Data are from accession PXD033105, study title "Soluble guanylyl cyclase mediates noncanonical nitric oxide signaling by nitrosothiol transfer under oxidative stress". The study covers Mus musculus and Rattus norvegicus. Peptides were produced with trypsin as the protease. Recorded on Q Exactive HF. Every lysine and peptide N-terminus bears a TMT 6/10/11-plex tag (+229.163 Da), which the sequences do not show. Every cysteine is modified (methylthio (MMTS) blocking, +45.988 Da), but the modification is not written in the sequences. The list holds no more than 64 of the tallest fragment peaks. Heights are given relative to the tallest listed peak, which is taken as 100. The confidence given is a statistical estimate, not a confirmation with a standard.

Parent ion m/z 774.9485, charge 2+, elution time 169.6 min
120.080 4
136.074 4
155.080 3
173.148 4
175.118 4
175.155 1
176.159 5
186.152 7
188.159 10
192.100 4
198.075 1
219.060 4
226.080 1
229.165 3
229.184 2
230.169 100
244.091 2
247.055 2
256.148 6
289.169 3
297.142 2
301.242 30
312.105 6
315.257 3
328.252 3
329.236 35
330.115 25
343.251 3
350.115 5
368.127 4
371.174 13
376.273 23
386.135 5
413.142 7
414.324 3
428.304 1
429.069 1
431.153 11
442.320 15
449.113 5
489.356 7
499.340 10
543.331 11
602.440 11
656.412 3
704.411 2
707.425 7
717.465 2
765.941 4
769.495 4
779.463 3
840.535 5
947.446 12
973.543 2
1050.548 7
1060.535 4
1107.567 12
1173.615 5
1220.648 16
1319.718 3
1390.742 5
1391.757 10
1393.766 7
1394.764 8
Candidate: VLGPCSDILK
Certainty: 0.99
Chemical formula: C63[13C]8H123N13[15N]2O18S2 | Calculated mass: 1547.8821 Da | Precursor mass error: +0.2 ppm | Explained intensity: 57% | Cleavages seen: 7 of 9 | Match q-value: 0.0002
Fragment matches: y1 = 376.273 | y2 = 489.356 | y3 = 602.440 | y4 = 717.465 | y7 = 1050.548 | y8 = 1107.567 | y9 = 1220.648 | b1 = 329.236 | b2 = 442.320 | b3 = 499.340 | b7 = 947.446 | b8 = 1060.535 | b9 = 1173.615 | a1 = 301.242 | a2 = 414.324 | p-18(2+) = 765.941 | int(PCSD) = 449.113 | intact tag = 230.169
Further peaks fit a co-eluting peptide: VVDLLAPYAK [z=2] - b2 = 428.304 | b3 = 543.331 | b4 = 656.412 | y4 = 707.425 | b5 = 769.495 | b6 = 840.535